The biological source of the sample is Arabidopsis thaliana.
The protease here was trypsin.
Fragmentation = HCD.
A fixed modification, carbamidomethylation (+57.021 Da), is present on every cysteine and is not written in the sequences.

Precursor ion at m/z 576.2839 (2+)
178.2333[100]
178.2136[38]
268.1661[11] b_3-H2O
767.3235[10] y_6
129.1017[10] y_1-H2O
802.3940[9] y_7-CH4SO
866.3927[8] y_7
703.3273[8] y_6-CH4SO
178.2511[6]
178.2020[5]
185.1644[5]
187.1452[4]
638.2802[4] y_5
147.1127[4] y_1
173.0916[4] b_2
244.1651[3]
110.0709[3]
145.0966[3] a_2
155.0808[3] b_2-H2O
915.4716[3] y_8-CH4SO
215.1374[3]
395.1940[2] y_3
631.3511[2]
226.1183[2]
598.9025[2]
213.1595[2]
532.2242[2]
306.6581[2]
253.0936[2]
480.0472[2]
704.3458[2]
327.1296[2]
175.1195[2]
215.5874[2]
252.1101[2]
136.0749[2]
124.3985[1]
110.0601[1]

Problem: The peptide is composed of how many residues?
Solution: 10 residues.

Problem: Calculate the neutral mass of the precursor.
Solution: The value is 1150.553 Da, the product of (m/z − 1.00728) and 2.

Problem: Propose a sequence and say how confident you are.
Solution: ATLVENEM(ox)TK [99%]

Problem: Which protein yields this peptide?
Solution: Chromatin structure-remodeling complex protein SYD (SYD, F4IHS2), residues 109 to 118 (shared; other genes: 4).